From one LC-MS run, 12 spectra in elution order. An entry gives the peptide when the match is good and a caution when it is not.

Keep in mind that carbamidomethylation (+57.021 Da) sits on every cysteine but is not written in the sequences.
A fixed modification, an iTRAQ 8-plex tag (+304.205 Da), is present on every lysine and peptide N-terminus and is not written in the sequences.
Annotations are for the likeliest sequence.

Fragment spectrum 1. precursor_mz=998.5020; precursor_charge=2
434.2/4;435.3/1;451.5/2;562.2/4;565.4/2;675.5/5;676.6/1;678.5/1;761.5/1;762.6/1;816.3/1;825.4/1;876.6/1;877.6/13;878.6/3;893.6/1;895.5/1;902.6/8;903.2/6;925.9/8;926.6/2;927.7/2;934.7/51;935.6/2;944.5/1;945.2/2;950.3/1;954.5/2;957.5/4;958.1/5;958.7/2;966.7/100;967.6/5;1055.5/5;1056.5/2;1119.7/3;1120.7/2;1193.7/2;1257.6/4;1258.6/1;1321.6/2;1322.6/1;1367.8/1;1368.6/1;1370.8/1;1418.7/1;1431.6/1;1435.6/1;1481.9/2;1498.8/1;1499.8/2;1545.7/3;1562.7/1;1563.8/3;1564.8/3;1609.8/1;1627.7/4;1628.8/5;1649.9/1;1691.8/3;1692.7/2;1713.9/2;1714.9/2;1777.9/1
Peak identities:
562.2	b(2)+
565.4	y(2)+
675.5	b(3)+
676.6	b(3)+ isotope
877.6	b(5)+
878.6	b(5)+ isotope
1119.7	y(6)+
1120.7	y(6)+ isotope
1545.7	b(10)+
Top candidate: EQLSDMM[Dioxidation]M[Oxidation]INK (very weak, 20%); EQLSDM[Dioxidation]MM[Oxidation]INK (very weak, 20%)
Too few site-determining ions to place the modification firmly.

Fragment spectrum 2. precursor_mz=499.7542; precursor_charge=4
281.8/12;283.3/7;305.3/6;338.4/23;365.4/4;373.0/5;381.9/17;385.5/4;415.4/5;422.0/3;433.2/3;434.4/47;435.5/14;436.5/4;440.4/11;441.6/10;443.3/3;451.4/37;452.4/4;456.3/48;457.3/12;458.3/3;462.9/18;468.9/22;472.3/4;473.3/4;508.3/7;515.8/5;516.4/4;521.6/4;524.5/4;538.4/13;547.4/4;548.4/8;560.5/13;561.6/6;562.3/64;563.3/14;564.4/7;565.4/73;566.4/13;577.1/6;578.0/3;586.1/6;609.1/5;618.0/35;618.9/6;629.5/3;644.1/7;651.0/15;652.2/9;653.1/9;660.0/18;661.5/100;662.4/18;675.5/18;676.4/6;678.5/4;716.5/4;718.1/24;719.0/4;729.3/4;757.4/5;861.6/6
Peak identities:
281.8	b(2)++
338.4	b(3)++
381.9	b(4)++
434.4	b(1)+
435.5	b(1)+ isotope
451.4	y(1)+
452.4	y(1)+ isotope
547.4	y(2)-H2O+
548.4	y(2)-NH3+
560.5	y(6)++
562.3	b(2)+
563.3	b(2)+ isotope
565.4	y(2)+
566.4	y(2)+ isotope
618.0	y(7)++
651.0	b(8)-H2O++
660.0	b(8)++
661.5	y(8)++
675.5	b(3)+
676.4	b(3)+ isotope
678.5	y(3)+
718.1	y(9)++
Top candidate: EQLSDM[Dioxidation]MM[Oxidation]INK (very weak, 35%); EQLSDMM[Dioxidation]M[Oxidation]INK (very weak, 35%); EQLSDM[Dioxidation]M[Oxidation]MINK (very weak, 20%)
Too few site-determining ions to place the modification firmly.

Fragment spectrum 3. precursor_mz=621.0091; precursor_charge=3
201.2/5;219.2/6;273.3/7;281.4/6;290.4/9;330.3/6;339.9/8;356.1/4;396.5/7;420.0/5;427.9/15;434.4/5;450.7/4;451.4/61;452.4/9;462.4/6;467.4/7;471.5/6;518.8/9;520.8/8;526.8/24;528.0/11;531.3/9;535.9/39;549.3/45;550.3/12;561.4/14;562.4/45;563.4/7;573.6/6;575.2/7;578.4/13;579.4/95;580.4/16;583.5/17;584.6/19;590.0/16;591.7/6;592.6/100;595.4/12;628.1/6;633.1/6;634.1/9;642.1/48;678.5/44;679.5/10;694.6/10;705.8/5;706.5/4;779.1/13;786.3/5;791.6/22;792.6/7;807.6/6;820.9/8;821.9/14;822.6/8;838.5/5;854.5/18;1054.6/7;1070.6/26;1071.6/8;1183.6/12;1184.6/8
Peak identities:
290.4	y(2)++
339.9	y(3)++
396.5	y(4)++
434.4	y(1)-NH3+
451.4	y(1)+
452.4	y(1)+ isotope
526.8	b(7)-H2O++
535.9	b(7)++
561.4	y(2)-H2O+
562.4	y(2)-NH3+
563.4	y(2)-NH3+ isotope
579.4	y(2)+
580.4	y(2)+ isotope
583.5	b(8)-H2O++
584.6	y(7)++
592.6	b(8)++
628.1	y(8)++
633.1	b(9)-H2O++
642.1	b(9)++
678.5	y(3)+
679.5	y(3)+ isotope
694.6	b(4)+
791.6	y(4)+
792.6	y(4)+ isotope
1070.6	b(7)+
1071.6	b(7)+ isotope
1183.6	b(8)+
1184.6	b(8)+ isotope
Top candidate: NMGSW[Dioxidation]ASLVQK (strong, 85%)

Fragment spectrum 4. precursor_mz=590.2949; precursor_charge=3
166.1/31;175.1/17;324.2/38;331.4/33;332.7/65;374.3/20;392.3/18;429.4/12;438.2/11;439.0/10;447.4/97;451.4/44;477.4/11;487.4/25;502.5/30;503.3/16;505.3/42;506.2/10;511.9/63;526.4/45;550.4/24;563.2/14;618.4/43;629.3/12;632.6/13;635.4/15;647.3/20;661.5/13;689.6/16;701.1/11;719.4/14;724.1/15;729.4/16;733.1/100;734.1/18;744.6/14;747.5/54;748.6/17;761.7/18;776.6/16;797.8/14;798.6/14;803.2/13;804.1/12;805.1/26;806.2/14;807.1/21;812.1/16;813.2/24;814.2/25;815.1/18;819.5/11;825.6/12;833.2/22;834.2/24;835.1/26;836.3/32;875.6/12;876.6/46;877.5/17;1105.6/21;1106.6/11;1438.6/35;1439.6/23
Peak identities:
166.1	y(2)++
175.1	y(1)+
331.4	y(2)+
332.7	y(4)++
392.3	b(1)+
447.4	y(7)++
477.4	a(2)+
505.3	b(2)+
506.2	b(2)+ isotope
511.9	y(8)++
618.4	b(3)+
647.3	y(4)-NH3+
689.6	y(11)++
729.4	b(4)-H2O+
747.5	b(4)+
748.6	b(4)+ isotope
797.8	b(11)++
836.3	y(6)+
876.6	b(5)+
877.5	b(5)+ isotope
1105.6	b(8)+
1106.6	b(8)+ isotope
1438.6	b(10)+
1439.6	b(10)+ isotope
Top candidate: SLIEEGGDW[Dioxidation]DRR (strong, 90%)

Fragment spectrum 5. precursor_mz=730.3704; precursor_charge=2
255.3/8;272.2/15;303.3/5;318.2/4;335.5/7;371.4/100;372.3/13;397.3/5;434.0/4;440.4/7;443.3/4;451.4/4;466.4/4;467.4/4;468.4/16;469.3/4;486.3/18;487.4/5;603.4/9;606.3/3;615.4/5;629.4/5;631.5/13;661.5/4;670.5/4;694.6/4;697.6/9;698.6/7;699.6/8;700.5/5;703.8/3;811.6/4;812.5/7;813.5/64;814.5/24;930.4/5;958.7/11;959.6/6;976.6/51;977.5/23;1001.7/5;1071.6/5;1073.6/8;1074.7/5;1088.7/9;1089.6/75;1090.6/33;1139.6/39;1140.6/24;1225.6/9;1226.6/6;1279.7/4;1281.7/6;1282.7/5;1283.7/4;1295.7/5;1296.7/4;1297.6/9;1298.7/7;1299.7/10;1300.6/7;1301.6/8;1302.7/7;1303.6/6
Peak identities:
255.3	y(2)-NH3+
272.2	y(2)+
371.4	y(3)+
372.3	y(3)+ isotope
440.4	a(1)+
468.4	b(1)+
486.3	y(4)+
487.4	y(4)+ isotope
603.4	a(2)+
615.4	y(5)+
631.5	b(2)+
812.5	y(7)-NH3+
1071.6	b(6)-H2O+
1089.6	b(6)+
1090.6	b(6)+ isotope
Top candidate: YYP[Oxidation]TEDVPR (moderate, 70%)

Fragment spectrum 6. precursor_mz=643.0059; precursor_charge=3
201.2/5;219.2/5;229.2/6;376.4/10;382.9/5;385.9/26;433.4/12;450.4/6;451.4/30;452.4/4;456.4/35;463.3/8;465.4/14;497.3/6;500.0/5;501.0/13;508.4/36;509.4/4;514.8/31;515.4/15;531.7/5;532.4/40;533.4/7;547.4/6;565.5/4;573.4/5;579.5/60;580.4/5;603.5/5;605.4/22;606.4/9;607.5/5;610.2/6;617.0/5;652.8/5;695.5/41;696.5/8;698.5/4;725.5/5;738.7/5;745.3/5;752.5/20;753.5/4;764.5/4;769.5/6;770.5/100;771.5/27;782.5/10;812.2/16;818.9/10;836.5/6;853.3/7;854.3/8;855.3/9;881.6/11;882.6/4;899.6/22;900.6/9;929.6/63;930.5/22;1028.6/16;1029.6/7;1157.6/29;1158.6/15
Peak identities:
385.9	y(4)++
433.4	b(2)+
450.4	y(5)++
451.4	y(1)+
452.4	y(1)+ isotope
456.4	b(6)-H2O++
465.4	b(6)++
500.0	y(6)++
508.4	y(2)+
509.4	y(2)+ isotope
514.8	b(7)++
532.4	b(3)+
533.4	b(3)+ isotope
573.4	y(7)++
579.5	b(8)++
605.4	y(3)-H2O+
617.0	y(8)++
652.8	b(9)++
695.5	b(4)+
696.5	b(4)+ isotope
698.5	y(9)++
752.5	y(4)-H2O+
764.5	b(5)-H2O+
770.5	y(4)+
771.5	y(4)+ isotope
782.5	b(5)+
881.6	y(5)-H2O+
899.6	y(5)+
900.6	y(5)+ isotope
929.6	b(6)+
930.5	b(6)+ isotope
1028.6	b(7)+
1029.6	b(7)+ isotope
1157.6	b(8)+
1158.6	b(8)+ isotope
Top candidate: GAVYSM[Oxidation]VEFN[Deamidated]GK (very strong, 99%)

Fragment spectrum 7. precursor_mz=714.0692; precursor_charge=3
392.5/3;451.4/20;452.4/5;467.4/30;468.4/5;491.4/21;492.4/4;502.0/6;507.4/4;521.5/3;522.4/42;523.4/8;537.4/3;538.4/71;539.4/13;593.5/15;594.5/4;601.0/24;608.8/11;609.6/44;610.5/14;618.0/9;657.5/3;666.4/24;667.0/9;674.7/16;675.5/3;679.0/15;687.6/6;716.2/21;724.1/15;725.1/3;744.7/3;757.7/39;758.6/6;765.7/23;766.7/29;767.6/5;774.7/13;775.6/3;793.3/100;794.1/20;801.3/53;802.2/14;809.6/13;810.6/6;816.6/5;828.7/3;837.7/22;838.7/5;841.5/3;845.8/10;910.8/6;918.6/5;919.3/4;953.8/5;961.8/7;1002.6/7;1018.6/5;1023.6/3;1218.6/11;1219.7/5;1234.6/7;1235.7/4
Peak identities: nothing assigned
Top candidate: unassigned

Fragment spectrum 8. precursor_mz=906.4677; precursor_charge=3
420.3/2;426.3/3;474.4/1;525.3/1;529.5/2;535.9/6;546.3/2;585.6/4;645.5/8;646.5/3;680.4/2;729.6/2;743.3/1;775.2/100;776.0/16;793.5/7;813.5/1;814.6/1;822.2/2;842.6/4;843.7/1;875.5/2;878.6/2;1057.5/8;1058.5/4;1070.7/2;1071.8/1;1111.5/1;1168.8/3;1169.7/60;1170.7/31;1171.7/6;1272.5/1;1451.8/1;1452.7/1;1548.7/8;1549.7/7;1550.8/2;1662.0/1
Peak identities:
535.9	b(8)++
585.6	b(9)++
645.5	b(4)+
646.5	b(4)+ isotope
680.4	y(5)-H2O+
775.2	y(13)++
1057.5	y(8)+
1058.5	y(8)+ isotope
1070.7	b(8)+
1071.8	b(8)+ isotope
1169.7	b(9)+
1170.7	b(9)+ isotope
1451.8	y(12)+
1452.7	y(12)+ isotope
1548.7	y(13)+
1549.7	y(13)+ isotope
Top candidate: GAIVPAQEVPPPTVPM[Oxidation]DYSW[Oxidation]AR (very weak, 25%); GAIVPAQEVPPPTVP[Oxidation]M[Oxidation]DYSWAR (very weak, 10%)
Too few site-determining ions to place the modification firmly.

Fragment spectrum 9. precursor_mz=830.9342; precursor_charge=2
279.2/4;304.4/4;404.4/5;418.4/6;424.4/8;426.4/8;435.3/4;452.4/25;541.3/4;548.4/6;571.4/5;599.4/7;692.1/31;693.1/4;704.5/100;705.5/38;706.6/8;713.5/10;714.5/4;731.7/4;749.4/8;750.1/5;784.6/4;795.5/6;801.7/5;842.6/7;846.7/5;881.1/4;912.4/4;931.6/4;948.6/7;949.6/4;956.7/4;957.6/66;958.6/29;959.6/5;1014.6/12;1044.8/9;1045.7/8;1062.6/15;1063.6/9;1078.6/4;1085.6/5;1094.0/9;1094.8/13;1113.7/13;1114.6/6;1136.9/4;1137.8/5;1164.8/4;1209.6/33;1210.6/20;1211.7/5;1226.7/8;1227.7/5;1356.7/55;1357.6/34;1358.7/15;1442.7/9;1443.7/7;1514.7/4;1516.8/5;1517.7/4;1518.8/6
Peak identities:
279.2	y(2)+
418.4	y(3)-NH3+
424.4	a(1)+
435.3	y(3)+
452.4	b(1)+
548.4	y(4)+
571.4	a(2)+
599.4	b(2)+
692.1	b(9)++
704.5	y(6)+
705.5	y(6)+ isotope
713.5	b(3)+
714.5	b(3)+ isotope
842.6	b(4)+
931.6	y(8)-NH3+
948.6	y(8)+
949.6	y(8)+ isotope
957.6	b(5)+
958.6	b(5)+ isotope
1014.6	b(6)+
1062.6	y(9)+
1063.6	y(9)+ isotope
1113.7	b(7)+
1114.6	b(7)+ isotope
1209.6	y(10)+
1210.6	y(10)+ isotope
1226.7	b(8)+
1227.7	b(8)+ isotope
Top candidate: FFNEDGVIRPY (very strong, 99%)

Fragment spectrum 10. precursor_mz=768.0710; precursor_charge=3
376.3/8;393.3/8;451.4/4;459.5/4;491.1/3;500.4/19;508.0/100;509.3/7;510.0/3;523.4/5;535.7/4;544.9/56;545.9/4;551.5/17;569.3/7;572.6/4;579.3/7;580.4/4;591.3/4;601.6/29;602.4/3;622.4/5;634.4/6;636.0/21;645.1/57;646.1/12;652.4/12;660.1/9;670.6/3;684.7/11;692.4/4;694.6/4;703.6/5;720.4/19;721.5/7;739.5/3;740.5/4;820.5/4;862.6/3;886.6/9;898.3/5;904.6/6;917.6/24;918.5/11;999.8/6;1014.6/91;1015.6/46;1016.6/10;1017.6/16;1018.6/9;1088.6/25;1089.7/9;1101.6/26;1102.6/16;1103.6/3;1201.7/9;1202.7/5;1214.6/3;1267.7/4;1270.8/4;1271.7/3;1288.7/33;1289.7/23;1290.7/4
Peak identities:
376.3	b(1)+
393.3	y(2)+
508.0	y(9)++
544.9	b(8)++
551.5	y(10)++
579.3	y(4)+
580.4	y(4)+ isotope
591.3	b(3)+
601.6	b(9)++
636.0	b(10)-H2O++
645.1	b(10)++
684.7	b(11)-H2O++
692.4	y(5)+
720.4	b(4)+
721.5	b(4)+ isotope
820.5	y(7)+
862.6	b(15)++
886.6	b(6)-H2O+
904.6	b(6)+
917.6	y(8)+
918.5	y(8)+ isotope
1014.6	y(9)+
1015.6	y(9)+ isotope
1017.6	b(7)+
1018.6	b(7)+ isotope
1088.6	b(8)+
1089.7	b(8)+ isotope
1101.6	y(10)+
1102.6	y(10)+ isotope
1201.7	b(9)+
1202.7	b(9)+ isotope
1214.6	y(11)+
1267.7	y(12)-H2O+
1270.8	b(10)-H2O+
1271.7	b(10)-H2O+ isotope
1288.7	b(10)+
1289.7	b(10)+ isotope
Top candidate: ASQEPSIALSPPAGLADW[Dioxidation]R (strong, 85%)

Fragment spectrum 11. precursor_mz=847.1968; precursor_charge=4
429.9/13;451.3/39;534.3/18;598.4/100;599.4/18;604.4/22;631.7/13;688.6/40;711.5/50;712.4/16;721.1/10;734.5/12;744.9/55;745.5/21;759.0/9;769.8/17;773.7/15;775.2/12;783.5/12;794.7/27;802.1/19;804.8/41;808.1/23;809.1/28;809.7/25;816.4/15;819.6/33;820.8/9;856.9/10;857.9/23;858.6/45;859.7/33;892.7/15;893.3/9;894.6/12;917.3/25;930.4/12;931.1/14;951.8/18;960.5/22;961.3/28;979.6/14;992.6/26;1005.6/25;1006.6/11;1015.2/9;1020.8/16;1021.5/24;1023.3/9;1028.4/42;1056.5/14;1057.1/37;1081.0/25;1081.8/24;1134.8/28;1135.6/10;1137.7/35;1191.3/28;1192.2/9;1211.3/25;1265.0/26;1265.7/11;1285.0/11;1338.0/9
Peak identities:
429.9	y(4)++
451.3	y(1)+
598.4	y(2)+
599.4	y(2)+ isotope
604.4	b(3)+
688.6	b(7)++
711.5	y(3)+
712.4	y(3)+ isotope
744.9	b(8)++
773.7	b(9)++
809.1	b(10)++
858.6	y(4)+
917.3	b(12)++
960.5	b(13)++
1021.5	y(5)+
1134.8	y(6)+
1135.6	y(6)+ isotope
1265.0	b(18)++
Top candidate: GLEPEKIIGATDSCGDLM[Dioxidation]FLM[Oxidation]K (strong, 90%)

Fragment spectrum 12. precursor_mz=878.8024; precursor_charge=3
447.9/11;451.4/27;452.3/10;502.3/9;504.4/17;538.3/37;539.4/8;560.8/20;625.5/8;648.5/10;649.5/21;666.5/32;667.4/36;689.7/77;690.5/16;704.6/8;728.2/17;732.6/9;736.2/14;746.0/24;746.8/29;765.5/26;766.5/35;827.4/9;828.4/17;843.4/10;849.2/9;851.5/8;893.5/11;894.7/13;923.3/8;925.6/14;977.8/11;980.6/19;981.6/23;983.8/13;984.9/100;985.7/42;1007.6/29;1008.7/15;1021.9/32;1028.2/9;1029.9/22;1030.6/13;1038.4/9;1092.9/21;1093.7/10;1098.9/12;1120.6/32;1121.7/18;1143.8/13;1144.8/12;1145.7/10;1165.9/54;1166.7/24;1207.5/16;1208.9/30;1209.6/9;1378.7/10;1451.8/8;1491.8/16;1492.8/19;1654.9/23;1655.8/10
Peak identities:
451.4	y(1)+
452.3	y(1)+ isotope
538.3	y(2)+ or a(2)+
625.5	b(8)++
666.5	y(3)+
689.7	b(9)++
746.8	b(10)++
765.5	y(4)+
766.5	b(4)+
893.5	y(5)+
980.6	y(6)+
984.9	b(14)++
1007.6	b(6)+
1008.7	b(6)+ isotope
1092.9	b(16)++
1120.6	b(7)+
1121.7	b(7)+ isotope
1143.8	y(7)+
1144.8	y(7)+ isotope
1378.7	b(9)+
1491.8	b(10)+
1492.8	b(10)+ isotope
1654.9	b(11)+
1655.8	b(11)+ isotope
Top candidate: NM[Oxidation]AEQIIQ[Deamidated]EIYSQVQSK (strong, 95%)

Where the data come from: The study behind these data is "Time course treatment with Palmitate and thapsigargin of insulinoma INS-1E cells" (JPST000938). The origin of the sample is Rattus rattus. The sample: material: INS-1E insulinoma cells; strain: INS-1E. For digestion, trypsin was used. Instrument = LTQ Orbitrap Velos; fragmentation = CID. Expect fragment mass errors of up to 0.5 m/z.